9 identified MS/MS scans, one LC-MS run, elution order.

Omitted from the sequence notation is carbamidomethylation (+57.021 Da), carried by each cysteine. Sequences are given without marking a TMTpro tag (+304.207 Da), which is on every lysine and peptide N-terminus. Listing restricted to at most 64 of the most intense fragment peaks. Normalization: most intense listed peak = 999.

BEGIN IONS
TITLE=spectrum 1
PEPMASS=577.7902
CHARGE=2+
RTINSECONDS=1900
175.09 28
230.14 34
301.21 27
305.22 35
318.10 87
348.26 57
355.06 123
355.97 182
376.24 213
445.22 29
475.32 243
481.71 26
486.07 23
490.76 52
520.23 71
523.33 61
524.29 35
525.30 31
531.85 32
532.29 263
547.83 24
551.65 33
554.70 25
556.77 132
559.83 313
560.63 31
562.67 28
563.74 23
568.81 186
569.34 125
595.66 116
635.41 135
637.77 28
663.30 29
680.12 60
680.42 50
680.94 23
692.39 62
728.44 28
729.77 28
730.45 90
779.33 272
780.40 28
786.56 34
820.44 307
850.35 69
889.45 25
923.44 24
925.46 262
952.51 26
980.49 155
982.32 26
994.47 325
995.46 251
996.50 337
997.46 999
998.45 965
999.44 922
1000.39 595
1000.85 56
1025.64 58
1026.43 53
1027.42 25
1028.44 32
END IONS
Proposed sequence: AVCGQCR
Confidence: near certain
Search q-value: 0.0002
Source protein: Formaldehyde dehydrogenase MscR, NAD/mycothiol-dependent / S-nitrosomycothiol reductase MscR (KY5_7790, A0A291QMM6)
Residues: 91-97
Species: Streptomyces formicae
Residues the ladder does not order: none
Fragment ions:
175.09 y(1)
520.23 y(4)
779.33 y(6)
376.24 b(1)
475.32 b(2)
635.41 b(3)
692.39 b(4)
820.44 b(5)
980.49 b(6)
318.10 y(2)-NH3
445.22 y(3)-H2O
663.30 y(5)-NH3
348.26 a(1)
952.51 a(6)
568.81 precursor-H2O(2+)
780.40 y(6) 13C

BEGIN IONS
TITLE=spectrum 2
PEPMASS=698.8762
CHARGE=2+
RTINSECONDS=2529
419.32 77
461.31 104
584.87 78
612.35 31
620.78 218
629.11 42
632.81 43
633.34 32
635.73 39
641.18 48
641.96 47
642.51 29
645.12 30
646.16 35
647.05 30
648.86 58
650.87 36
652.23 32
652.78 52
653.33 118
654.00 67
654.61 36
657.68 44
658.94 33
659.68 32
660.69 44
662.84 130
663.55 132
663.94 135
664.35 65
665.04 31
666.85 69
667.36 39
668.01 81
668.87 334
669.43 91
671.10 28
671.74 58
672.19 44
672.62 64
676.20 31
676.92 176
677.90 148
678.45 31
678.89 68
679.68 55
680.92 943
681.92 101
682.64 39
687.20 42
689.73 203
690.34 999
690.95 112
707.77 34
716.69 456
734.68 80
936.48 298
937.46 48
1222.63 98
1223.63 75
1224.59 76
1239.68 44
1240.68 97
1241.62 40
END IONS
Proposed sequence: RPTACAFGGR
Confidence: very likely
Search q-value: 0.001
Source protein: Gluconolactonase (KY5_6809, A0A291QJX4)
Residues: 235-244
Species: Streptomyces formicae
Residues the ladder does not order: P2-A4, C5-G9
Fragment ions:
667.36 y(6)
936.48 y(9)
461.31 b(1)
1222.63 b(9)
642.51 b(3)-NH3
690.34 precursor-H2O(2+)
937.46 y(9) 13C
1223.63 b(9) 13C

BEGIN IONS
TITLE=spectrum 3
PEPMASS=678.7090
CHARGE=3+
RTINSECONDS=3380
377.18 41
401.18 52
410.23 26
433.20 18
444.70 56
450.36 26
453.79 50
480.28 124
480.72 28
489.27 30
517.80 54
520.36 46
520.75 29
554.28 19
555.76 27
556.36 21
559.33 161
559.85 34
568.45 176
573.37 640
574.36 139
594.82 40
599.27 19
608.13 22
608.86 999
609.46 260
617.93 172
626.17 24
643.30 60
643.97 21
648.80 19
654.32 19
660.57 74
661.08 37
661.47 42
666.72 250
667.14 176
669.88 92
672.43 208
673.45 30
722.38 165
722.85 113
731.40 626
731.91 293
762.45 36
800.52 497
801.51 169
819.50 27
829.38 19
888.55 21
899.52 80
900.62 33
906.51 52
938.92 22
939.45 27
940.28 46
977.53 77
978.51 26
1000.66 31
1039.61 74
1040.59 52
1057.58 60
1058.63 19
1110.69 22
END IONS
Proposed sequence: QVETGSAGTVQVPVTTR
Confidence: near certain
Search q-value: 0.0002
Source protein: VanW family protein (KY5_5233, A0A291QEW3)
Residues: 591-607
Species: Streptomyces formicae
Residues the ladder does not order: Q1-T4, P13-V14, T15-R17
Fragment ions:
377.18 y(3)
573.37 y(5)
672.43 y(6)
800.52 y(7)
899.52 y(8)
450.36 y(8)(2+)
1000.66 y(9)
1057.58 y(10)
762.45 b(4)
819.50 b(5)
906.51 b(6)
977.53 b(7)
517.80 b(8)(2+)
568.45 b(9)(2+)
617.93 b(10)(2+)
731.40 b(12)(2+)
1039.61 y(10)-H2O
888.55 b(6)-H2O
559.33 b(9)-H2O(2+)
722.38 b(12)-H2O(2+)
574.36 y(5) 13C
673.45 y(6) 13C
900.62 y(8) 13C
978.51 b(7) 13C
1058.63 y(10) 13C

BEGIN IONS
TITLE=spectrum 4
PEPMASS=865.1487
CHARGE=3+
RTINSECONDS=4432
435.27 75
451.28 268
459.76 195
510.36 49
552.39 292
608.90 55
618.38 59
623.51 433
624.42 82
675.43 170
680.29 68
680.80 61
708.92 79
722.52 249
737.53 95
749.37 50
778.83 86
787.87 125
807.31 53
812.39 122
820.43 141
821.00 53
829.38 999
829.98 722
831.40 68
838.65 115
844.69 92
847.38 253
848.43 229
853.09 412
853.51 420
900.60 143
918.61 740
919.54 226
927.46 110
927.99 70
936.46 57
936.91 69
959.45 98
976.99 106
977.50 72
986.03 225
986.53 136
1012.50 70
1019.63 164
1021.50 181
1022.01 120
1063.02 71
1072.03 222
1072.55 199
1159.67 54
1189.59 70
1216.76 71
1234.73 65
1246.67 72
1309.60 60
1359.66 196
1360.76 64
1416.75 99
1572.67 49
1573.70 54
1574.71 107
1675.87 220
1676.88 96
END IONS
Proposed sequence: GDVVGQVDDGLGGTTPVVATK
Confidence: near certain
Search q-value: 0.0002
Source protein: serine-type D-Ala-D-Ala carboxypeptidase (KY5_3489c, A0A291QAI1)
Residues: 899-919
Species: Streptomyces formicae
Residues the ladder does not order: G1-V4, G5-V7, P16-V17
Fragment ions:
451.28 y(1)
552.39 y(2)
623.51 y(3)
722.52 y(4)
918.61 y(6)
459.76 y(6)(2+)
1019.63 y(7)
510.36 y(7)(2+)
1234.73 y(10)
675.43 b(4)
959.45 b(7)
1189.59 b(9)
1246.67 b(10)
1359.66 b(11)
680.29 b(11)(2+)
1416.75 b(12)
708.92 b(12)(2+)
737.53 b(13)(2+)
1574.71 b(14)
787.87 b(14)(2+)
1675.87 b(15)
838.65 b(15)(2+)
936.46 b(17)(2+)
986.03 b(18)(2+)
1021.50 b(19)(2+)
1072.03 b(20)(2+)
900.60 y(6)-H2O
1159.67 y(9)-H2O
1216.76 y(10)-H2O
608.90 y(10)-H2O(2+)
778.83 b(14)-H2O(2+)
829.38 b(15)-H2O(2+)
927.46 b(17)-H2O(2+)
976.99 b(18)-H2O(2+)
1012.50 b(19)-H2O(2+)
1063.02 b(20)-H2O(2+)
624.42 y(3) 13C
919.54 y(6) 13C
1360.76 b(11) 13C
1676.88 b(15) 13C

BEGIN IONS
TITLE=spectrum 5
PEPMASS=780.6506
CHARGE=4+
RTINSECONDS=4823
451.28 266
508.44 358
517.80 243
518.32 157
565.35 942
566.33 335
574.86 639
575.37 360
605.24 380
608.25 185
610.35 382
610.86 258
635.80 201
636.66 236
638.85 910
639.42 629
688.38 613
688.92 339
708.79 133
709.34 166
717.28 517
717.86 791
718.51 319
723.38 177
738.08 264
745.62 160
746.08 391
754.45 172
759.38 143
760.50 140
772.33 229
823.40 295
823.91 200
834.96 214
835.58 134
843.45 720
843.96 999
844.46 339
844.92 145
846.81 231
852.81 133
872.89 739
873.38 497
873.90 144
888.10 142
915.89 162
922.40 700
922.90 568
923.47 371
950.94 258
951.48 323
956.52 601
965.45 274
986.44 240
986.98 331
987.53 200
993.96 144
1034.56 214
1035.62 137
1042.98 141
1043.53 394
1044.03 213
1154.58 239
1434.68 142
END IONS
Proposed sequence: ASDDFNGDGYADLVVGAPGGTISGQK
Confidence: very likely
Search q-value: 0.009
Source protein: Putative integrin-like protein (KY5_0217c, A0A291Q161)
Residues: 52-77
Species: Streptomyces formicae
Residues the ladder does not order: A1-L13, P18-I22, S23-Q25
Fragment ions:
451.28 y(1)
723.38 y(4)
574.86 y(9)(2+)
610.35 y(10)(2+)
638.85 y(11)(2+)
688.38 y(12)(2+)
738.08 y(13)(2+)
823.40 b(13)(2+)
872.89 b(14)(2+)
922.40 b(15)(2+)
950.94 b(16)(2+)
986.44 b(17)(2+)
1034.56 y(8)-NH3
1035.62 y(8)-NH3 13C

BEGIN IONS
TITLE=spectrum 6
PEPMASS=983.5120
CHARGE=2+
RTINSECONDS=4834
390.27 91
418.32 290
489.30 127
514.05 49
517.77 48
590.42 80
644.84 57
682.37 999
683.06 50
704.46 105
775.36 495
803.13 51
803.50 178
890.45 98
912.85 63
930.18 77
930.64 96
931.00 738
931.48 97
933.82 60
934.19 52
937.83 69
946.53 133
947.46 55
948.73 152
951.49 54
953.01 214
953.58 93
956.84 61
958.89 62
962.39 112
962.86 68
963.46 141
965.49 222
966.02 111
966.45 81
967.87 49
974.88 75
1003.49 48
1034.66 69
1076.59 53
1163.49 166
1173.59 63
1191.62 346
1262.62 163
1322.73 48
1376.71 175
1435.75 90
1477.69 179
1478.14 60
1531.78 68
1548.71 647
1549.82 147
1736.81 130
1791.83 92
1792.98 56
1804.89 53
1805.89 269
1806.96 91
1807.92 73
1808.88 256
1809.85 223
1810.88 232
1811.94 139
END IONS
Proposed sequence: IATNVCLDMLNAGNR
Confidence: near certain
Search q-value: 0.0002
Source protein: RNA polymerase sigma-70 factor (KY5_5026c, A0A291QEY7)
Residues: 67-81
Species: Streptomyces formicae
Residues the ladder does not order: A12-N14
Fragment ions:
775.36 y(7)
890.45 y(8)
1003.49 y(9)
1163.49 y(10)
1262.62 y(11)
1376.71 y(12)
1477.69 y(13)
1548.71 y(14)
418.32 b(1)
489.30 b(2)
590.42 b(3)
704.46 b(4)
803.50 b(5)
963.46 b(6)
1076.59 b(7)
1191.62 b(8)
1322.73 b(9)
1435.75 b(10)
1549.82 b(11)
1791.83 b(14)
946.53 b(6)-NH3
1173.59 b(8)-H2O
390.27 a(1)
947.46 b(6)-NH3 13C
1792.98 b(14) 13C

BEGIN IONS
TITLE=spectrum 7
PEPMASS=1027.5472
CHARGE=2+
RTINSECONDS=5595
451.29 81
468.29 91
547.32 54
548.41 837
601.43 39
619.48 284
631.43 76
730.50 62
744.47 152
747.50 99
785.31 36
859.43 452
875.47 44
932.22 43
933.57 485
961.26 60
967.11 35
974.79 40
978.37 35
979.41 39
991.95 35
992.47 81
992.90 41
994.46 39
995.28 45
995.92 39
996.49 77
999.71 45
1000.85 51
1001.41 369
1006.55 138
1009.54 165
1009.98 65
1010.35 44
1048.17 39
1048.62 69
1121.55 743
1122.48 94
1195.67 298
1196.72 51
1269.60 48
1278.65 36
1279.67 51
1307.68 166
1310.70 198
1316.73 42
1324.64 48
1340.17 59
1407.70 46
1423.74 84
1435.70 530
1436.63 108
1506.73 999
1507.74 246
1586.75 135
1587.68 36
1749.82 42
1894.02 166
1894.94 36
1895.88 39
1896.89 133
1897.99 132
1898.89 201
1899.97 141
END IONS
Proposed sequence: YYLDFDWQAPK
Confidence: near certain
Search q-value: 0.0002
Source protein: Aminopeptidase N (KY5_1178, A0A291Q3X4)
Residues: 65-75
Species: Streptomyces formicae
Residues the ladder does not order: none
Fragment ions:
451.29 y(1)
548.41 y(2)
619.48 y(3)
747.50 y(4)
933.57 y(5)
1048.62 y(6)
1195.67 y(7)
1310.70 y(8)
1423.74 y(9)
468.29 b(1)
631.43 b(2)
744.47 b(3)
859.43 b(4)
1006.55 b(5)
1121.55 b(6)
1307.68 b(7)
1435.70 b(8)
1506.73 b(9)
601.43 y(3)-H2O
730.50 y(4)-NH3
1279.67 a(7)
1407.70 a(8)
1586.75 y(10) or b(10)-NH3
1122.48 b(6) 13C
1196.72 y(7) 13C
1436.63 b(8) 13C
1507.74 b(9) 13C

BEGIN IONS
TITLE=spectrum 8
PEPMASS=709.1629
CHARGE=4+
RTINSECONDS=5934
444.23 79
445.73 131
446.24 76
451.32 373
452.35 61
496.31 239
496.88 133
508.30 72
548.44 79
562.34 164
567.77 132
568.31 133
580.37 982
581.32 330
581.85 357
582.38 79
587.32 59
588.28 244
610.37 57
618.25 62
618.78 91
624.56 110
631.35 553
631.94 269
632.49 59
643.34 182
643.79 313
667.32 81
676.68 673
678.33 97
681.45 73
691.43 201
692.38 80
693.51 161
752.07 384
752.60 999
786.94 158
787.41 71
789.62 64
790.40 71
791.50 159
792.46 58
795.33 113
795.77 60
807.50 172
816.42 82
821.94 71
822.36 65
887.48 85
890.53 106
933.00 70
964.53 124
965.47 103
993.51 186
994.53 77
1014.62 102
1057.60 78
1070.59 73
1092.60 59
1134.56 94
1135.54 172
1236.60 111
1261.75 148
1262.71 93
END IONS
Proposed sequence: GYWEKLSTGGSVAVPLEK
Confidence: near certain
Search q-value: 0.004
Source protein: VOC family protein (J4032_35585, A0ABY3WTV2)
Residues: 93-110
Species: Streptomyces formicae
Residues the ladder does not order: Y2-S7, G10-V14, P15-L16
Fragment ions:
451.32 y(1)
580.37 y(2)
790.40 y(4)
631.35 y(10)(2+)
681.45 y(11)(2+)
1236.60 y(17)(2+)
787.41 b(8)(2+)
816.42 b(9)(2+)
562.34 y(2)-H2O
822.36 b(4)-H2O
452.35 y(1) 13C
581.32 y(2) 13C

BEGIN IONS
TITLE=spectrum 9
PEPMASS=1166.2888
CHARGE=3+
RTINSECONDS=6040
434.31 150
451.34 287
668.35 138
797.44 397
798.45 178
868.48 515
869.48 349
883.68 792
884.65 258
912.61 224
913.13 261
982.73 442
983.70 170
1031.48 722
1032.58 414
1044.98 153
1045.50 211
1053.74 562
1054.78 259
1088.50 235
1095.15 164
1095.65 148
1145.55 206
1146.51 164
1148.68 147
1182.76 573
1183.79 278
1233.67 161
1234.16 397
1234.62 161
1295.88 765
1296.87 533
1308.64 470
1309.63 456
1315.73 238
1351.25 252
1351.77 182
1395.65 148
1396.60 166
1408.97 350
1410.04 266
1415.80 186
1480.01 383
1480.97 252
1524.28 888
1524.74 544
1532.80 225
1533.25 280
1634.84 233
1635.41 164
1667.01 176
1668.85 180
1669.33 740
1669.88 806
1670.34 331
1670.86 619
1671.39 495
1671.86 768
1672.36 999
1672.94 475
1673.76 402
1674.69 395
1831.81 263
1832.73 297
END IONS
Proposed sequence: EAYEAYGGYSYDSAWAIIEAVKK
Confidence: near certain
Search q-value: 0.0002
Source protein: Branched-chain amino acid ABC transporter, amino acid-binding protein (KY5_1964, A0A291Q5U5)
Residues: 322-344
Species: Streptomyces formicae
Residues the ladder does not order: A2-Y3, Y11-D12, S13-A14
Fragment ions:
451.34 y(1)
883.68 y(2)
982.73 y(3)
1053.74 y(4)
1182.76 y(5)
1295.88 y(6)
1408.97 y(7)
1480.01 y(8)
912.61 y(11)(2+)
1095.15 y(14)(2+)
1234.16 y(17)(2+)
1532.80 y(22)(2+)
434.31 b(1)
668.35 b(3)
797.44 b(4)
868.48 b(5)
1031.48 b(6)
1088.50 b(7)
1145.55 b(8)
1308.64 b(9)
1395.65 b(10)
1831.81 b(14)
1044.98 b(16)(2+)
798.45 b(4) 13C
869.48 b(5) 13C
884.65 y(2) 13C
983.70 y(3) 13C
1032.58 b(6) 13C
1054.78 y(4) 13C
1146.51 b(8) 13C
1183.79 y(5) 13C
1296.87 y(6) 13C
1309.63 b(9) 13C
1410.04 y(7) 13C
1480.97 y(8) 13C
1832.73 b(14) 13C

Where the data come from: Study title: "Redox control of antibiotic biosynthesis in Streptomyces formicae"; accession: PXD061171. Sample species: Streptomyces formicae. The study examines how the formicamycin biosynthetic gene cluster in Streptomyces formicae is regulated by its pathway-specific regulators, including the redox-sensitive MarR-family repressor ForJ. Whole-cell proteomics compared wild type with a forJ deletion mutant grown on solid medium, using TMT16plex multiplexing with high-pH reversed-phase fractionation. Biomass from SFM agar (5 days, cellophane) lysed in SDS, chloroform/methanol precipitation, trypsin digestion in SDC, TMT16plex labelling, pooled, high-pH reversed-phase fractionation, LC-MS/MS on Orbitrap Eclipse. Experimental condition: material: whole-cell biomass; medium: SFM agar; time: 5 days growth. Cleaved with trypsin. Instrument and fragmentation method: Orbitrap Eclipse, CID. Expect fragment mass errors of up to 0.5 m/z.